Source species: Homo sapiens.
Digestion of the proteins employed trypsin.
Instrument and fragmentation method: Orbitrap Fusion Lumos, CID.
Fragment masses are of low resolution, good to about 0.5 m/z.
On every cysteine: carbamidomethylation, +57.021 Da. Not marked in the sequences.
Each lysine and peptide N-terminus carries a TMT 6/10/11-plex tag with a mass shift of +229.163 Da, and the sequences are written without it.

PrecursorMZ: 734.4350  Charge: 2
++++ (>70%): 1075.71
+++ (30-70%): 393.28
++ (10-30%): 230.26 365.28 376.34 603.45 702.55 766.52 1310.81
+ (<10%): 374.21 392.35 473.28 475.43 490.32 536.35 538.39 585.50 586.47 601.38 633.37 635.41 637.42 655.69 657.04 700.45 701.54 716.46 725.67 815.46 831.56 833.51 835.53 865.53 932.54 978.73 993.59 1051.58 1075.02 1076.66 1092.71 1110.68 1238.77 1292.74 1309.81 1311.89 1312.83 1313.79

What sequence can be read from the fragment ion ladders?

With m/z 734.4350 and charge 2+, the precursor has a neutral mass of 1466.855 Da.

In the y series, reading runs from the C-terminus and begins at water plus a proton (19.018):
y1 376.34: +357.32 = K(+229.16)
y2 475.43: +99.09 = V
y3 603.45: +128.02 = Q
y4 702.55: +99.10 = V
y5 831.56: +129.01 = E
y6 978.73: +147.17 = F
y7 1075.71: +96.98 = P
The whole peptide (MH+) lies 392.15 above the last y ion, matching Y with the terminal +229.16

The b-ion series, read from the N-terminus, with a start of 1.007 (one proton):
b1 393.28: +392.27 = Y with the terminal +229.16
b2 490.32: +97.04 = P
b3 637.42: +147.10 = F
b4 766.52: +129.10 = E
b5 865.53: +99.01 = V
b6 993.59: +128.06 = Q
b7 1092.71: +99.12 = V
MH+ less water exceeds the last b ion by 357.14, corresponding to K(+229.16)

It matches YPFEVQVK, which is 1466.854 Da by calculation.

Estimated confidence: very strong
Identified fragments:
- 365.28: a1
- 376.34: y1
- 393.28: b1
- 475.43: y2
- 490.32: b2
- 538.39: y7 2+
- 585.50: y3-H2O
- 603.45: y3
- 637.42: b3
- 702.55: y4
- 725.67: precursor-H2O 2+
- 766.52: b4
- 831.56: y5
- 865.53: b5
- 978.73: y6
- 993.59: b6
- 1075.71: y7
- 1076.66: y7 isotope
- 1092.71: b7